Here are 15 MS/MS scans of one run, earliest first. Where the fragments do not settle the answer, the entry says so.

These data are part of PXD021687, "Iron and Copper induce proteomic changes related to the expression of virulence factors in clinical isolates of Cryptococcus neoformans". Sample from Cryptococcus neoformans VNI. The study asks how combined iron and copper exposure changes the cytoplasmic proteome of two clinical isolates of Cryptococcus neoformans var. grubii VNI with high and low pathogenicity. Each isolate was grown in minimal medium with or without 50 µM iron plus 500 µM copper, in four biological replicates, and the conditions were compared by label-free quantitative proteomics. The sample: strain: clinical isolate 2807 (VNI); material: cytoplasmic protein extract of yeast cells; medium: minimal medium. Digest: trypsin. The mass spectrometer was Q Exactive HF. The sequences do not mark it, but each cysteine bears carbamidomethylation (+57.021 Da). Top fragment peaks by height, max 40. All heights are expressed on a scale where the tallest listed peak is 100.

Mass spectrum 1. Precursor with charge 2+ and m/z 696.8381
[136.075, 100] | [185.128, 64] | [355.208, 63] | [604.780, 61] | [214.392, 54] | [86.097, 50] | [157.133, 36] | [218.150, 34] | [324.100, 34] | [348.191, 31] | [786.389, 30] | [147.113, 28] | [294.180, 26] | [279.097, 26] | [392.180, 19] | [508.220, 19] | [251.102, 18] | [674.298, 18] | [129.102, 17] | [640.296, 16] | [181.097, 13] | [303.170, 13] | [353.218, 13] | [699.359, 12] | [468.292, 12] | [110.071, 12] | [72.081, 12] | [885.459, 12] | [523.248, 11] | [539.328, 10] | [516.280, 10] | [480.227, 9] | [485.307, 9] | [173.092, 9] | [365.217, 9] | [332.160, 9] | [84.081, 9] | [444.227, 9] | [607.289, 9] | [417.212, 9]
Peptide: LAYCVSCAIHAK (confidence 90%)
Peak identities: {"147.113": "y1", "218.150": "y2", "355.208": "y3", "468.292": "y4", "539.328": "y5", "699.359": "y6", "786.389": "y7", "885.459": "y8", "523.248": "y9++", "604.780": "y10++", "640.296": "y11++", "185.128": "b2", "348.191": "b3", "508.220": "b4", "607.289": "b5", "129.102": "y1-H2O", "157.133": "a2", "480.227": "a4", "324.100": "YC internal", "72.081": "immonium V", "84.081": "immonium K-NH3", "86.097": "immonium L/I", "110.071": "immonium H", "136.075": "immonium Y"}

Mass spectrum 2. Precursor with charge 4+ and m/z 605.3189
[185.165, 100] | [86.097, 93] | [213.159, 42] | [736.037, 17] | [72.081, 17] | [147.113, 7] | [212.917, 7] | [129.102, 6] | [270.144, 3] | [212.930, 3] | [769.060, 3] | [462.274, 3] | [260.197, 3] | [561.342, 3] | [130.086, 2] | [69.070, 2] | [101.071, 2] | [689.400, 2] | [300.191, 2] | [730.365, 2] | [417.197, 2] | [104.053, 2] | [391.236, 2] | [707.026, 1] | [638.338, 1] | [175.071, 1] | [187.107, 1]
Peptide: IVSSIEQKEESKGNEAQVAMIK (confidence 90%)
Peak identities: {"147.113": "y1", "260.197": "y2", "391.236": "y3", "462.274": "y4", "561.342": "y5", "689.400": "y6", "638.338": "y12++", "707.026": "y19+++", "736.037": "y20+++", "769.060": "y21+++", "213.159": "b2", "300.191": "b3", "129.102": "y1-H2O", "130.086": "y1-NH3", "185.165": "a2", "175.071": "SS internal", "187.107": "VS internal", "417.197": "SSIE internal", "72.081": "immonium V", "86.097": "immonium L/I", "101.071": "immonium Q", "104.053": "immonium M"}

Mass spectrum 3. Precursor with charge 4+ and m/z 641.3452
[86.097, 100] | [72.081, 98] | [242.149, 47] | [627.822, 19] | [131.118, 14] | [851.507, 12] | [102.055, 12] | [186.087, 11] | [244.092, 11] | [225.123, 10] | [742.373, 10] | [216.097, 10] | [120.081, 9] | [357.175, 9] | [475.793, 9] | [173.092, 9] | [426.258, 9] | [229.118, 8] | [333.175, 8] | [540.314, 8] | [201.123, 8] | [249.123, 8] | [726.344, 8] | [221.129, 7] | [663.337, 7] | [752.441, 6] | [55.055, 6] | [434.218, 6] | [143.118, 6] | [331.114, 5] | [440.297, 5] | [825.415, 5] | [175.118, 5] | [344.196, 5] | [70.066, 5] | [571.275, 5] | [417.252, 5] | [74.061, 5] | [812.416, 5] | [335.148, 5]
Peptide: GLIRPGGTVVEGTAGNTGIGLAHVCR (confidence 90%)
Peak identities: {"175.118": "y1", "335.148": "y2", "434.218": "y3", "571.275": "y4", "812.416": "y7", "627.822": "y12++", "663.337": "y13++", "742.373": "y15++", "440.297": "b4", "752.441": "b8", "851.507": "b9", "426.258": "b9++", "475.793": "b10++", "540.314": "b11++", "417.252": "b9-H2O++", "143.118": "a2", "173.092": "TA internal", "201.123": "TV internal", "216.097": "NT internal", "229.118": "VE internal", "242.149": "GLA internal", "70.066": "immonium P", "72.081": "immonium V", "74.061": "immonium T", "86.097": "immonium L/I", "102.055": "immonium E"}

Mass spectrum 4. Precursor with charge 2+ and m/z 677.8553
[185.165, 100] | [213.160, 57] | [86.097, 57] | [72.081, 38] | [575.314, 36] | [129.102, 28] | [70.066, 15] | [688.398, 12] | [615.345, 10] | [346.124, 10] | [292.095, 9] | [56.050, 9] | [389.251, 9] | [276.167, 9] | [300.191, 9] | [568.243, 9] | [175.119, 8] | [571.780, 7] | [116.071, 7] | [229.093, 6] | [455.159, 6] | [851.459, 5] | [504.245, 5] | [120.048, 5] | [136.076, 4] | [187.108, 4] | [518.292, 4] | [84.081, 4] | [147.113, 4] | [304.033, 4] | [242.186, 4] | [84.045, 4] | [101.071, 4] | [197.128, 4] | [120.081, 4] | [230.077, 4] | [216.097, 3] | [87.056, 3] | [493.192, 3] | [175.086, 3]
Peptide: LVSGM[Oxidation]YLGEITR (confidence 99%)
Peak identities: {"175.119": "y1", "276.167": "y2", "389.251": "y3", "518.292": "y4", "575.314": "y5", "688.398": "y6", "851.459": "y7", "571.780": "y10++", "213.160": "b2", "300.191": "b3", "504.245": "b5", "185.165": "a2", "187.108": "VS internal", "292.095": "SGM[Oxidation] internal", "455.159": "SGM[Oxidation]Y internal", "72.081": "immonium V", "84.045": "immonium E-H2O", "86.097": "immonium L/I", "136.076": "immonium Y"}

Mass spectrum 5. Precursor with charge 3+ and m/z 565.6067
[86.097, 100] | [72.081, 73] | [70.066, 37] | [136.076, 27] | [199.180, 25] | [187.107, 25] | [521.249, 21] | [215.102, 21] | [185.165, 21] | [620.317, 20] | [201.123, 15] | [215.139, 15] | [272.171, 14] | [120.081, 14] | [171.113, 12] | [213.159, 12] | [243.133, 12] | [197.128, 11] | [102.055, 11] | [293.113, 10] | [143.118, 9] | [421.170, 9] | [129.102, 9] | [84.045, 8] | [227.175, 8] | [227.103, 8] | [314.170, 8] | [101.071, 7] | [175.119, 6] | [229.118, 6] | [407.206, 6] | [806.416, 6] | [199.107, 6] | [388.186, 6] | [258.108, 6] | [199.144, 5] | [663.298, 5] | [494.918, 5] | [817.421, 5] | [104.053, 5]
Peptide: EIYEQPESVVNTMR (confidence 99%)
Peak identities: {"175.119": "y1", "407.206": "y3", "521.249": "y4", "620.317": "y5", "806.416": "y7", "243.133": "b2", "663.298": "b5", "388.186": "b3-H2O", "102.055": "a1", "215.139": "a2", "187.107": "SV internal", "199.107": "PE-CO internal", "199.144": "VV internal", "227.103": "PE internal", "258.108": "EQ internal", "293.113": "YE internal", "421.170": "YEQ internal", "70.066": "immonium P", "72.081": "immonium V", "84.045": "immonium E-H2O", "86.097": "immonium L/I", "101.071": "immonium Q", "104.053": "immonium M", "136.076": "immonium Y"}

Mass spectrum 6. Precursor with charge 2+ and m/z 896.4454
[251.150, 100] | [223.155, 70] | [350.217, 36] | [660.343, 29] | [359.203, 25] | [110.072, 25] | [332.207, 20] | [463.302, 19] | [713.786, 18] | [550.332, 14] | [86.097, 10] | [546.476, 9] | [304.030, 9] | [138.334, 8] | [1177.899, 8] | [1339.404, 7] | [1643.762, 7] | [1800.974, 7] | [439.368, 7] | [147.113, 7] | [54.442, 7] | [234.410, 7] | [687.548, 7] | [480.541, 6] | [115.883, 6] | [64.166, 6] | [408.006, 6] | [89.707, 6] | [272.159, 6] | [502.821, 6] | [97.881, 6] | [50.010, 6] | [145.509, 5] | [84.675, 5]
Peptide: HIVLSGGSSMYPGFPSR (confidence 90%)
Peak identities: {"359.203": "y3", "660.343": "y6", "251.150": "b2", "350.217": "b3", "463.302": "b4", "550.332": "b5", "332.207": "b3-H2O", "223.155": "a2", "86.097": "immonium L/I", "110.072": "immonium H"}

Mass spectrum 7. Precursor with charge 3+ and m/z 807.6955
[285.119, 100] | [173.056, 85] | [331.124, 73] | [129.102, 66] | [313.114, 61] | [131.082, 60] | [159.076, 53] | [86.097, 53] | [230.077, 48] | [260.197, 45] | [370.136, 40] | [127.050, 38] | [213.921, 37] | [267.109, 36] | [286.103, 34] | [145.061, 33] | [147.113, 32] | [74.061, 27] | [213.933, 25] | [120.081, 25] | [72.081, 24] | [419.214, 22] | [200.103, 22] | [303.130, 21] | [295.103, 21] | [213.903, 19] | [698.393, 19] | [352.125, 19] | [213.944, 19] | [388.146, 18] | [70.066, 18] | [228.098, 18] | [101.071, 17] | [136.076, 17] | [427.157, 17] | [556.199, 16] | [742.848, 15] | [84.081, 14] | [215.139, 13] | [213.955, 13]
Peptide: GDGTGGESIYGEKFEDENFELK (confidence 90%)
Peak identities: {"147.113": "y1", "74.061": "y1++", "260.197": "y2", "742.848": "y12++", "173.056": "b2", "230.077": "b3", "331.124": "b4", "388.146": "b5", "129.102": "y1-H2O", "313.114": "b4-H2O", "370.136": "b5-H2O", "427.157": "b6-H2O", "556.199": "b7-H2O", "145.061": "a2", "303.130": "a4", "131.082": "GT-CO internal", "159.076": "GT internal", "84.081": "immonium K-NH3", "86.097": "immonium L/I", "120.081": "immonium F", "136.076": "immonium Y"}

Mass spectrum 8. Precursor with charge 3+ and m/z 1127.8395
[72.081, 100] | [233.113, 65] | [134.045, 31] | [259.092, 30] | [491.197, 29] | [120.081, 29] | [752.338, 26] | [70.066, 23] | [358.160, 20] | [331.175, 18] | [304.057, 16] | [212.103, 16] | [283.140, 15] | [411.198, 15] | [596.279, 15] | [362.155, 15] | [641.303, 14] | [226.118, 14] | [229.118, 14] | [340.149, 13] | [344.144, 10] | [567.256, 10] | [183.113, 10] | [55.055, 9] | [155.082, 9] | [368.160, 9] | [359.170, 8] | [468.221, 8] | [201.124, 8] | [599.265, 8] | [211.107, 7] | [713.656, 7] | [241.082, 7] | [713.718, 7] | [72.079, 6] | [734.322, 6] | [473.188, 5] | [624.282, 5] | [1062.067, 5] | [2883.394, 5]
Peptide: FYGAQGGAPGGAPGGFPGAGGAGGAPAHEEGPSVEEVD (confidence 60%); alternatively something else (confidence 40%)
Peak identities: {"134.045": "y1", "233.113": "y2", "362.155": "y3", "491.197": "y4", "368.160": "b3", "567.256": "b5", "624.282": "b6", "752.338": "b8", "344.144": "y3-H2O", "473.188": "y4-H2O", "734.322": "b8-H2O", "596.279": "a6", "155.082": "PG internal", "201.124": "VE-CO internal", "211.107": "VE-H2O internal", "212.103": "PGG internal", "226.118": "GAP internal", "229.118": "VE internal", "241.082": "EE-H2O internal", "259.092": "EE internal", "283.140": "GGAP internal", "340.149": "VEE-H2O internal", "358.160": "VEE internal", "359.170": "PGGF internal", "411.198": "PGAGGA internal", "70.066": "immonium P", "72.081": "immonium V", "120.081": "immonium F"}

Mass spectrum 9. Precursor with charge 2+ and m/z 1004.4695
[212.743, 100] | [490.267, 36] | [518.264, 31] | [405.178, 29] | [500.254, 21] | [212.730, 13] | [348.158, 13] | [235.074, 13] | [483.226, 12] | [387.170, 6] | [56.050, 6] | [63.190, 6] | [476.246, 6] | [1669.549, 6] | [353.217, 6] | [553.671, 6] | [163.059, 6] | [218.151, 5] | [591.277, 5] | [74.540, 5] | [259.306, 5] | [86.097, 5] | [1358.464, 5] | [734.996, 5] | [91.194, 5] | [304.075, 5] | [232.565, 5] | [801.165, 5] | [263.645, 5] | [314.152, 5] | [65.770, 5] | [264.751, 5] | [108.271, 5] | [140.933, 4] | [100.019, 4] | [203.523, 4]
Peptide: M[Oxidation]SLGLPVGAVMNCADNSGAK (confidence 90%)
Peak identities: {"218.151": "y2", "476.246": "y5", "591.277": "y6", "235.074": "b2", "348.158": "b3", "405.178": "b4", "518.264": "b5", "387.170": "b4-H2O", "500.254": "b5-H2O", "490.267": "a5", "86.097": "immonium L/I"}

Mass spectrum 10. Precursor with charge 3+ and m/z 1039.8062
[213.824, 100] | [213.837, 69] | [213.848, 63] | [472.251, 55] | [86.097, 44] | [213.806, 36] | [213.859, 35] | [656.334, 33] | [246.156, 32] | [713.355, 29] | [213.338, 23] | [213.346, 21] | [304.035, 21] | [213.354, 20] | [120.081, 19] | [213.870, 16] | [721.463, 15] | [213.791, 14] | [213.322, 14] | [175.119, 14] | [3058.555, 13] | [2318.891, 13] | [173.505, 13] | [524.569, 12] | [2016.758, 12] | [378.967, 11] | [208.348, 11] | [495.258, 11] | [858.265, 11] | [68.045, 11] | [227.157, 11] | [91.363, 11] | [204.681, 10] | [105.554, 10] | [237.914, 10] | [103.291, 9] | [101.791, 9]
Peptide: HSNDSTGYIICSFLLSSSSSSSSGPSPEAR (confidence 60%); alternatively something else (confidence 40%)
Peak identities: {"175.119": "y1", "246.156": "y2", "472.251": "y4", "656.334": "y6", "713.355": "y7", "86.097": "immonium L/I", "120.081": "immonium F"}

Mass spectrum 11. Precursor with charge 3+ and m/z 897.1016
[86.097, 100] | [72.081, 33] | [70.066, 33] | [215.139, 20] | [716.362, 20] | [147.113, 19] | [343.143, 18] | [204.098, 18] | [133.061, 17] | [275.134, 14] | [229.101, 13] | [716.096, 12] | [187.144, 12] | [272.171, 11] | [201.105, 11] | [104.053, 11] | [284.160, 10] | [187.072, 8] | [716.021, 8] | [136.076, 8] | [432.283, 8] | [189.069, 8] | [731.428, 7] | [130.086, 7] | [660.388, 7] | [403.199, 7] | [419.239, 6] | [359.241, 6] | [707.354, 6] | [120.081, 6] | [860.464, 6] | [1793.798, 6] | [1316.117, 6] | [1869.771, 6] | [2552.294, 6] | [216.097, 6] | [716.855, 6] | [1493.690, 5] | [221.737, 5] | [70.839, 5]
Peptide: ITSMFGYDMVLPMNTGAEAVETAIK (confidence 90%)
Peak identities: {"147.113": "y1", "432.283": "y4", "660.388": "y6", "731.428": "y7", "860.464": "y8", "716.362": "y14++", "215.139": "b2", "130.086": "y1-NH3", "707.354": "y14-H2O++", "284.160": "b3-H2O", "187.144": "a2", "201.105": "PM-CO internal", "216.097": "NT internal", "229.101": "PM internal", "343.143": "PMN internal", "70.066": "immonium P", "72.081": "immonium V", "86.097": "immonium L/I", "104.053": "immonium M", "120.081": "immonium F", "136.076": "immonium Y"}

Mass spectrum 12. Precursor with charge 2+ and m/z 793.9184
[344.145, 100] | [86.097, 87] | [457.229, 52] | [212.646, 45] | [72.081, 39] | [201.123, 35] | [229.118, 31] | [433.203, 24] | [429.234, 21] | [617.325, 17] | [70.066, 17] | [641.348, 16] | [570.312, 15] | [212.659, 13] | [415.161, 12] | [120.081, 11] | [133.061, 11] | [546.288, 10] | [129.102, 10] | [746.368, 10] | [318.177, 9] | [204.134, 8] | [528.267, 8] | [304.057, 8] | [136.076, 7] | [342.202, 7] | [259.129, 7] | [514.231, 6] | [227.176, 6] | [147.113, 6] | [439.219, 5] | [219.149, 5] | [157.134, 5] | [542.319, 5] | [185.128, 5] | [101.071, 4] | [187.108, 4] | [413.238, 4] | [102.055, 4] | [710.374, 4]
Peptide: DLDILASLEALDNGK (confidence 99%)
Peak identities: {"147.113": "y1", "204.134": "y2", "318.177": "y3", "433.203": "y4", "546.288": "y5", "617.325": "y6", "746.368": "y7", "229.118": "b2", "344.145": "b3", "457.229": "b4", "570.312": "b5", "641.348": "b6", "129.102": "y1-H2O", "187.108": "y2-NH3", "439.219": "b4-H2O", "710.374": "b7-H2O", "201.123": "a2", "429.234": "a4", "542.319": "a5", "157.134": "LA-CO internal", "185.128": "LA internal", "227.176": "IL internal", "342.202": "LDI internal", "413.238": "DILA internal", "86.097": "immonium L/I", "102.055": "immonium E"}

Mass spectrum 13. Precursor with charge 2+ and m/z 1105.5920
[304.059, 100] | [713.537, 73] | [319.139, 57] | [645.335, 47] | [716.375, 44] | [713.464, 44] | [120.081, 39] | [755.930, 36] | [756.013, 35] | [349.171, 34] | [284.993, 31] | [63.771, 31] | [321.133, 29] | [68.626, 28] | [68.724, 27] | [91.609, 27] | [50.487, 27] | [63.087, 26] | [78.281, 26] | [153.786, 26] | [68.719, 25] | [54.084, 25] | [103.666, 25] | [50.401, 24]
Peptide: NGFVNLALPFFGFSEPIAAAK (confidence 60%); alternatively something else (confidence 40%)
Peak identities: {"319.139": "b3", "645.335": "b6", "716.375": "b7", "120.081": "immonium F"}

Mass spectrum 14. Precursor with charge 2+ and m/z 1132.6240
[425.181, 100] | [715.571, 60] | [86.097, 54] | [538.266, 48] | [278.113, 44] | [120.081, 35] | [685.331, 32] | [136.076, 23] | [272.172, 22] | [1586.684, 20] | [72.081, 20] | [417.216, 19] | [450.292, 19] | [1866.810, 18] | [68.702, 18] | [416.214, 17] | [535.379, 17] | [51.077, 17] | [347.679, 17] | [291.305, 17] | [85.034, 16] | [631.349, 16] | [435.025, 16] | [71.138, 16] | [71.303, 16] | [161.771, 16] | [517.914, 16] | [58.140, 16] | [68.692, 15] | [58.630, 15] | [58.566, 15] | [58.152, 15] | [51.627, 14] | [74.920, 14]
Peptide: NYFLFTPLLPSVTVGTLEPR (confidence 90%)
Peak identities: {"272.172": "y2", "278.113": "b2", "425.181": "b3", "538.266": "b4", "685.331": "b5", "72.081": "immonium V", "86.097": "immonium L/I", "120.081": "immonium F", "136.076": "immonium Y"}

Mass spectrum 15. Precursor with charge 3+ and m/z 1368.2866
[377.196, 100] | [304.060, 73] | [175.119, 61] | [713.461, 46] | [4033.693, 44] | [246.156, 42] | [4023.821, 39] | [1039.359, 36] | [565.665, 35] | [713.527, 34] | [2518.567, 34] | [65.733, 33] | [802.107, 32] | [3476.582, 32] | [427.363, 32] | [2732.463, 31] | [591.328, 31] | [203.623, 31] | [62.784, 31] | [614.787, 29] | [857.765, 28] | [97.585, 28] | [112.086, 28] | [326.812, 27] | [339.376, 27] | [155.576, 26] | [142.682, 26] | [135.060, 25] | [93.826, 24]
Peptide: SLGQNPTQAELEDMINEVDADGNNSIDFAEFM[Oxidation]TLMAR (confidence 45%); alternatively SLGQNPTQAELEDM[Oxidation]INEVDADGNNSIDFAEFMTLMAR (confidence 15%); alternatively something else (confidence 40%)
The peaks do not settle the modification site.
Peak identities (first sequence): {"175.119": "y1", "246.156": "y2", "377.196": "y3", "591.328": "y5", "112.086": "immonium R-NH3"}